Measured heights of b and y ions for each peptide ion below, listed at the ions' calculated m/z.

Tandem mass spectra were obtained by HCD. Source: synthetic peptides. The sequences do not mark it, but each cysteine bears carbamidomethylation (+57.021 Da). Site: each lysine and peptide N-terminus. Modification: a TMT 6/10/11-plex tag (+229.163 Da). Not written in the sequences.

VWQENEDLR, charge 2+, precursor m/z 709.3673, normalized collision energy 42
175.119 <0.330> = y1
288.203 <1.000> = y2
329.239 <0.290> = b1
403.230 <0.040> = y3
515.318 <0.090> = b2
643.377 <0.070> = b3
646.315 <0.030> = y5
772.419 <0.040> = b4
775.358 <0.010> = y6
886.462 <0.020> = b5
903.417 <0.010> = y7
1089.496 <0.040> = y8
1130.532 <0.040> = b7

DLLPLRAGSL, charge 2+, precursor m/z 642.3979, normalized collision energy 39
132.102 <0.110> = y1
219.134 <0.190> = y2
276.155 <0.030> = y3
345.197 <0.960> = b1
347.193 <0.020> = y4
458.281 <0.610> = b2
469.305 <0.260> = b6 2+
503.294 <0.050> = y5
504.824 <0.020> = b7 2+
533.335 <0.050> = b8 2+
571.365 <1.000> = b3
576.851 <0.100> = b9 2+
616.378 <0.020> = y6
668.418 <0.050> = b4
713.430 <0.290> = y7
781.502 <0.090> = b5
826.515 <0.170> = y8
939.599 <0.330> = y9

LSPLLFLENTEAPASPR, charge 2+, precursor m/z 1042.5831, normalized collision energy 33
175.119 <0.040> = y1
272.172 <0.130> = y2
343.254 <0.790> = b1
359.204 <0.060> = y3
430.286 <1.000> = b2
527.294 <0.280> = y5
598.331 <0.450> = y6
640.423 <0.260> = b4
727.373 <0.060> = y7
753.507 <0.310> = b5
827.944 <0.020> = y15 2+
828.421 <0.070> = y8
871.460 <0.020> = y16 2+
900.576 <0.190> = b6
942.464 <0.180> = y9
1013.660 <0.120> = b7
1071.506 <0.140> = y10
1142.702 <0.090> = b8
1184.591 <0.120> = y11
1256.745 <0.030> = b9
1331.659 <0.180> = y12
1357.793 <0.010> = b10
1444.743 <0.070> = y13
1486.835 <0.070> = b11
1557.873 <0.070> = b12
1654.880 <0.180> = y15
1741.912 <0.100> = y16